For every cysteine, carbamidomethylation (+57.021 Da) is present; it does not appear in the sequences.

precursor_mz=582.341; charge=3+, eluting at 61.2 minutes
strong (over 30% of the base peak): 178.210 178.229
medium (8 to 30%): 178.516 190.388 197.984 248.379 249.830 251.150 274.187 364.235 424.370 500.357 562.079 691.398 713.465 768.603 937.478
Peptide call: IHLPAK(gg)EENVILVR
How sure: 90%
Modified residues: a diglycine remnant of ubiquitin on K6; Chemical formula: C78H133N23O22; Calculated monoisotopic mass: 1743.9996 Da; Backbone bonds with an ion: 5 of 13; From protein: Helicase ARIP4 (RAD54L2, Q9Y4B4); Position in protein: 569-582; Species: Homo sapiens
Marked peaks:
| m/z | ion |
|---|---|
| 274.187 | y2 |
| 500.357 | y4 |
| 713.465 | y6 |
| 691.398 | y11^2 |
| 251.150 | b2 |
| 364.235 | b3 |

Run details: Origin (species): Homo sapiens. Experimental condition: strain: HEK293T; material: cells; genotype: mysterin RING finger mutant (H4014N) overexpression; extract: K-ε-GG ubiquitin remnant peptide enrichment. enzyme=trypsin. Measured on Orbitrap Fusion Lumos (HCD).